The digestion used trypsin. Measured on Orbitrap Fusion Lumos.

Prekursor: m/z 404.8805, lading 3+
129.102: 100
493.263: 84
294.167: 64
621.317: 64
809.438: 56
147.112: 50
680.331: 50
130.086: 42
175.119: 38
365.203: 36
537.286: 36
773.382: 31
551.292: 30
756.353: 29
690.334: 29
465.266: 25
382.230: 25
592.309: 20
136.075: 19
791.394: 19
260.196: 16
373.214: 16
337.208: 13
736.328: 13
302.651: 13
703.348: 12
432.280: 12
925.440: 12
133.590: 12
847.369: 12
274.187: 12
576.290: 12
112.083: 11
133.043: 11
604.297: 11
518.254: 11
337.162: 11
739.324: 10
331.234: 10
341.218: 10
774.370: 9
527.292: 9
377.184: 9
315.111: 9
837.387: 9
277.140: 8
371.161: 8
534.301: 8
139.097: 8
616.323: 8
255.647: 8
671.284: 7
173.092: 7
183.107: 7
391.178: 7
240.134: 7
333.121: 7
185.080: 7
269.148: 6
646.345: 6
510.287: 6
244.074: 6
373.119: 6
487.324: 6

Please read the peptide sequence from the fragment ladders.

Precursor neutral mass is 1211.620 Da (m/z 404.8805, charge state 3+).

y ladder (C-terminus first), start = water + proton (19.018):
y1 147.112: +128.094 = K
y2 260.196: +113.084 = L/I
y3 331.234: +71.038 = A
y4 432.280: +101.046 = T
y5 592.309: +160.029 = C(+57.02)
Interval from the last y ion to the full peptide (MH+): 620.32 = a gap, not read here

With a proton (1.007) as the starting point, the b ladder from the N-terminus reads:
b2 294.167: +293.160 = possibly H + R
b3 365.203: +71.036 = A
b4 493.263: +128.060 = Q
b5 621.317: +128.054 = Q

The steps fix [293.160 Da]AQQC(+57.02)TALK, where a mass stands for residues that they leave open. Read L as L or I.

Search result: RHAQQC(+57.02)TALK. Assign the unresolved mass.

The gap of 293.160 is RH, calculated 293.160.
Calculated mass 1211.619 Da; observed 1211.620 Da.

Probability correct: 99%
Fragment assignments:
| m/z | ion |
|---|---|
| 129.102 | y1-H2O |
| 130.086 | y1-NH3 |
| 133.043 | C(cam) immonium |
| 147.112 | y1 |
| 183.107 | b3++ |
| 260.196 | y2 |
| 277.140 | b2-NH3 |
| 294.167 | b2 |
| 302.651 | b5-NH3++ |
| 315.111 | int C(+57.02)TA-H2O |
| 331.234 | y3 |
| 333.121 | int C(+57.02)TA |
| 337.162 | int HAQ |
| 337.208 | a3 |
| 365.203 | b3 |
| 391.178 | b6++ |
| 432.280 | y4 |
| 465.266 | a4 |
| 493.263 | b4 |
| 592.309 | y5 |
| 604.297 | b5-NH3 |
| 621.317 | b5 |
| 703.348 | y6-NH3 |